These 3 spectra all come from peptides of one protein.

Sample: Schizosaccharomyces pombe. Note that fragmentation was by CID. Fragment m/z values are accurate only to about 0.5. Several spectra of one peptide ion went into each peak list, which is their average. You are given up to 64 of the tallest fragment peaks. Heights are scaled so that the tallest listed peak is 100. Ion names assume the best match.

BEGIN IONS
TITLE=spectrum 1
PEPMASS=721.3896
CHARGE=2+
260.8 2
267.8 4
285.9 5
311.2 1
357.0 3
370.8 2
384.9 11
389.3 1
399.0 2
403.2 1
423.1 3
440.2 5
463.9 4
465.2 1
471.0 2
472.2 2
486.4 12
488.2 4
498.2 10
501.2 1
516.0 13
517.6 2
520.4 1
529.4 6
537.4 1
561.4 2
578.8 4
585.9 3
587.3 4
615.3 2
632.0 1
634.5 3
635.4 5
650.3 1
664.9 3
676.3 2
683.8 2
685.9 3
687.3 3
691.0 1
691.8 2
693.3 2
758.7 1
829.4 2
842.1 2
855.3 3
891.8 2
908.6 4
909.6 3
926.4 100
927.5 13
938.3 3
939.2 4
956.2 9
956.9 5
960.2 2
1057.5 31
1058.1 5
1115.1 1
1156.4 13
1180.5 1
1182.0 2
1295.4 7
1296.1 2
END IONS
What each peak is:
| m/z | ion |
|---|---|
| 486.4 | y4 |
| 587.3 | y5 +T |
| 829.4 | y7 +QN |
| 926.4 | y8 +P |
| 1057.5 | y9 +M |
| 1156.4 | y10 +V |
| 578.8 | y10++ |
| 635.4 | y11++ +I |
| 685.9 | y12++ +T |
| 285.9 | b3 +ATI |
| 384.9 | b4 +V |
| 516.0 | b5 +M |
| 855.3 | b8 +PQN |
| 956.2 | b9 +T |
| 1295.4 | b12 +PEI |
| 498.2 | b5-H2O |
| 938.3 | b9-H2O |
| 939.2 | b9-NH3 |
| 357.0 | a4 |
| 488.2 | a5 |
| 927.5 | y8 M+1 |
Likeliest peptide: ATIVMPQNTPEIK
Estimated confidence: confident, 99%

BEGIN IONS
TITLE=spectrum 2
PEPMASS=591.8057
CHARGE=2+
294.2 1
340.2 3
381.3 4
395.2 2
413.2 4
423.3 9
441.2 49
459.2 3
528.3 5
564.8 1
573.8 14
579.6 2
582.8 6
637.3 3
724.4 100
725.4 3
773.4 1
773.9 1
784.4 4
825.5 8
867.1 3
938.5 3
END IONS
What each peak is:
| m/z | ion |
|---|---|
| 294.2 | y2 +FK |
| 381.3 | y3 +S |
| 528.3 | y4 +F |
| 724.4 | y6 +PV |
| 825.5 | y7 +T |
| 413.2 | y7++ |
| 938.5 | y8 +L |
| 459.2 | b4 |
| 340.2 | b3-H2O |
| 441.2 | b4-H2O |
| 637.3 | b6-H2O |
| 784.4 | b7-H2O |
| 582.8 | parent-H2O++ |
| 725.4 | y6 M+1 |
Likeliest peptide: EDLTPVFSFK
Estimated confidence: confident, 99%

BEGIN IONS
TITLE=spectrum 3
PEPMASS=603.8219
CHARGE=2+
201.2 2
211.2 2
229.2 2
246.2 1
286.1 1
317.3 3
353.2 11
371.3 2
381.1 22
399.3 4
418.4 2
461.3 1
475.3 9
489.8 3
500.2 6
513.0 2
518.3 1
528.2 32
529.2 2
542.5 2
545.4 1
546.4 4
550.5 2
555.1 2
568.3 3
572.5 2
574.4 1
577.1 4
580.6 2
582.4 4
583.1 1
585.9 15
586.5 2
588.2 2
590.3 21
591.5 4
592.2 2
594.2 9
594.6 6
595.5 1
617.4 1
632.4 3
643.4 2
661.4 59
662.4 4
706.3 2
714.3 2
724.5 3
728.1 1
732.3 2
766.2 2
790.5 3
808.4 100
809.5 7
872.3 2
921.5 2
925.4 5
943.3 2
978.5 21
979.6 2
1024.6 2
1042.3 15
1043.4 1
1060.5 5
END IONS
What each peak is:
| m/z | ion |
|---|---|
| 246.2 | y2 +VK |
| 317.3 | y3 +A |
| 475.3 | y5 +GT |
| 590.3 | y6 +D |
| 661.4 | y7 +A |
| 808.4 | y8 +F |
| 921.5 | y9 +L |
| 978.5 | y10 +G |
| 489.8 | y10++ |
| 399.3 | b4 |
| 546.4 | b5 +F |
| 1060.5 | b11 |
| 790.5 | y8-H2O |
| 211.2 | b2-H2O |
| 381.1 | b4-H2O |
| 528.2 | b5-H2O |
| 371.3 | a4 |
| 529.2 | b5-H2O M+1 |
| 662.4 | y7 M+1 |
| 809.5 | y8 M+1 |
| 979.6 | y10 M+1 |
Likeliest peptide: EVGLFADGTAVK
Estimated confidence: confident, 99%

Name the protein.
Threonine dehydratase, mitochondrial (SPBC1677.03c, O94634).

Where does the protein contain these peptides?
EDLTPVFSFK (135-144), ATIVMPQNTPEIK (187-199), EVGLFADGTAVK (318-329).

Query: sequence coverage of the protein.
35 of 600 residues; coverage 6%.